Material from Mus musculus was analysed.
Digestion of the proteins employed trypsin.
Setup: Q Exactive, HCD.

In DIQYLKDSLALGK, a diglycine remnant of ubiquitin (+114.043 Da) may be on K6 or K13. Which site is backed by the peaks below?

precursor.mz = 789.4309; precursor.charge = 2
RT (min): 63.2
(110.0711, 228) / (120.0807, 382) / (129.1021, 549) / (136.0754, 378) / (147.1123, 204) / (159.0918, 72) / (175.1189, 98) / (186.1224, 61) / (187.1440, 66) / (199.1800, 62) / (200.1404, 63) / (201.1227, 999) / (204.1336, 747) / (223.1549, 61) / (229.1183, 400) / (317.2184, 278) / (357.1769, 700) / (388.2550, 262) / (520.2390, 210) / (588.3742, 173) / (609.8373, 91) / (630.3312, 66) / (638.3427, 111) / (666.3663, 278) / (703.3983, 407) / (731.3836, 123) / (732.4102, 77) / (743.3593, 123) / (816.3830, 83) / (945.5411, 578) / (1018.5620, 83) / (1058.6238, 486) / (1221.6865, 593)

A fit to y2 at 204.1336, y3 at 317.2184 and y7 at 703.3983 is obtained with K6 and not with K13. The site turns out to be K6: DIQYLK[GG]DSLALGK.

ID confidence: very high
Peak assignments: y1-H2O (129.1021), Imm-Y (136.0754), y1 (147.1123), y2-H2O (186.1224), a2 (201.1227), y2 (204.1336), b2 (229.1183), y3 (317.2184), b3 (357.1769), y4 (388.2550), b4 (520.2390), y6 (588.3742), y11-H2O^2+ (666.3663), y7 (703.3983), y8 (945.5411), y9 (1058.6238), y10 (1221.6865)